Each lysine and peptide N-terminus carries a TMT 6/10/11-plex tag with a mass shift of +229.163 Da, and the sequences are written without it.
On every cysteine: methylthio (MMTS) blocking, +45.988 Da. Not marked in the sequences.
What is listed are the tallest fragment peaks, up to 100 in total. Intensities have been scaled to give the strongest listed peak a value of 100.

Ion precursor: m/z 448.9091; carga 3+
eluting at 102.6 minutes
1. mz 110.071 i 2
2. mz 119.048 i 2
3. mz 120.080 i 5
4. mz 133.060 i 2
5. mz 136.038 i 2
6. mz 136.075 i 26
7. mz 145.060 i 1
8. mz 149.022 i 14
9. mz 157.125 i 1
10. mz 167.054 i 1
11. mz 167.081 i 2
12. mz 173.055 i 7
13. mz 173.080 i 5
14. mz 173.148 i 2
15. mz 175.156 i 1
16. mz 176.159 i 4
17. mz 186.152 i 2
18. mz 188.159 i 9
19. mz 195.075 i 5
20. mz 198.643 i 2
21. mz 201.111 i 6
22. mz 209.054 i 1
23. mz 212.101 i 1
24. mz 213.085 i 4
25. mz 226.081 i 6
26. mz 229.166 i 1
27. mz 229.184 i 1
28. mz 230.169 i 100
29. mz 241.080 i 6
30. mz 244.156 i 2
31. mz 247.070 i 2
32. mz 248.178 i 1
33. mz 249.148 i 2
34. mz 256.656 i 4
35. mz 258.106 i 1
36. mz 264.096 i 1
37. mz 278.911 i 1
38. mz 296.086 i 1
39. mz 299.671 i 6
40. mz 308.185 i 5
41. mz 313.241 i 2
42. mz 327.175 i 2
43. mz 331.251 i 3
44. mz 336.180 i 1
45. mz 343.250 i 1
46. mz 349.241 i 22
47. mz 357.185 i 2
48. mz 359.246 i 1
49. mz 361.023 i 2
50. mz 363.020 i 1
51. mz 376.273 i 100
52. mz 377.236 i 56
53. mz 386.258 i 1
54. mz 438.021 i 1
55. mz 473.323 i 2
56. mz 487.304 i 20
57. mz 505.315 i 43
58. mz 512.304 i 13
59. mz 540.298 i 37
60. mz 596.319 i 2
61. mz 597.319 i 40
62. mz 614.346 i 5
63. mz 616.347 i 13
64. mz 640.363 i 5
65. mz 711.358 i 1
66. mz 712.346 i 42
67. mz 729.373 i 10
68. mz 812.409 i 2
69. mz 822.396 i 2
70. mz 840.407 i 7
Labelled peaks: 376.273: y1 +K | 505.315: y2 +E | 377.236: b1 +F | 540.298: b2 +Y | 597.319: b3 +G | 712.346: b4 +D | 840.407: b5 +Q | 359.246: y1-NH3 | 487.304: y2-H2O | 244.156: y2-H2O^2+ | 616.347: y3-NH3 | 308.185: y3-H2O^2+ | 822.396: b5-H2O | 349.241: a1 | 512.304: a2 | 812.409: a5 | 145.060: int(GD-CO) | 173.055: int(GD) | 258.106: int(QE) | 120.080: immonium F | 136.075: immonium Y | 230.169: tag ion
Putative peptide: FYGDQEK (confidence 0.99)
Mods: only the fixed ones; Error: -5.4 ppm; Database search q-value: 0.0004; Organism: Rattus norvegicus

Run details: The study covers Mus musculus and Rattus norvegicus. Enzyme used for proteolysis: trypsin. Data acquired on Q Exactive HF.